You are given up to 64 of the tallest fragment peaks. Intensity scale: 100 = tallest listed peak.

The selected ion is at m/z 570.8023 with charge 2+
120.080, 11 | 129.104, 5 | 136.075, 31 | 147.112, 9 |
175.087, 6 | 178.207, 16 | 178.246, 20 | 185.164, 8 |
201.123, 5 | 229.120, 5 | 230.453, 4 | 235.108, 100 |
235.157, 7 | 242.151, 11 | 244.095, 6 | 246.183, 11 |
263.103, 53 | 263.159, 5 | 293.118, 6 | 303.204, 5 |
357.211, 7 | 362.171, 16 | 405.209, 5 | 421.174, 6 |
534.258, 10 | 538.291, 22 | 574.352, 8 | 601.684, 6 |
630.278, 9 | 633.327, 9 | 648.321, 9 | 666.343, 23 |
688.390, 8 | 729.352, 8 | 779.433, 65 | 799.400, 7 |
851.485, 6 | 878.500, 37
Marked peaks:
immonium F	120.08
y1-H2O	129.10
immonium Y	136.08
y1	147.11
internal-EV-CO	201.12
internal-EV	229.12
a2	235.11
internal-LQ	242.15
y2	246.18
b2	263.10
y3-H2O	357.21
b3	362.17
internal-QYE	421.17
internal-LQYE	534.26
y4	538.29
y5	666.34
y6	779.43
y7	878.50
ID: DFVLQYEVK
Posterior probability: 99%
Calculated monoisotopic mass: 1139.5863 Da | Mass error: +3.3 ppm | Intensity explained: 73% | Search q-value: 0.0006 | Measured neutral mass: 1139.590 Da | Order not fixed by the main ion series: D1-F2, Y6-E7

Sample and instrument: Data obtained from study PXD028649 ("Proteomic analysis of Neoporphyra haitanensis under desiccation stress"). Source species: Pyropia haitanensis. Conditions of this sample: material: thalli; treatment: hydrated (control). The digesting enzyme was trypsin. Spectra were acquired by HCD fragmentation; the instrument was Orbitrap Fusion Lumos.